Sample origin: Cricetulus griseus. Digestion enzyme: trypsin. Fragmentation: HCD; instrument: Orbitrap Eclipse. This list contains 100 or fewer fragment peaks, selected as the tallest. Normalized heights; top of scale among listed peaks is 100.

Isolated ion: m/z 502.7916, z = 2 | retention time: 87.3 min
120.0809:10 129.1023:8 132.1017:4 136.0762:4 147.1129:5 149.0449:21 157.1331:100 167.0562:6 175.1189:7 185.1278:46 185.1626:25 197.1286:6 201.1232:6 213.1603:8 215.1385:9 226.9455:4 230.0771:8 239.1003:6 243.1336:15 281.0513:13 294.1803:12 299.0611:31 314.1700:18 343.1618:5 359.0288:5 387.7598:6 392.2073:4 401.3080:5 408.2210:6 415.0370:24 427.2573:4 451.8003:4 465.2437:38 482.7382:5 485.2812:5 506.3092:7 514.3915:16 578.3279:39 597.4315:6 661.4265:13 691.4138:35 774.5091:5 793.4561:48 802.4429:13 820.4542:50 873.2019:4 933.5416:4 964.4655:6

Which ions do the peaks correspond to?
120.0809 [imm(F)], 129.1023 [y1-H2O], 147.1129 [y1], 157.1331 [a2], 185.1278 [b2], 215.1385 [int LE-CO], 243.1336 [int LE], 294.1803 [y2], 314.1700 [b3], 408.2210 [y3], 427.2573 [b4], 465.2437 [y4], 578.3279 [y5], 691.4138 [y6], 802.4429 [y7-H2O], 820.4542 [y7], 933.5416 [y8]

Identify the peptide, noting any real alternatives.
ALELLGNFK
Estimated confidence: 99%

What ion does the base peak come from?
m/z 157.1331 is assigned as a2, that is, the first 2 residues (AL), charge 1+, minus CO.

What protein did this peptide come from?
Vesicle-fusing ATPase (NSF, P18708), residues 679 to 687.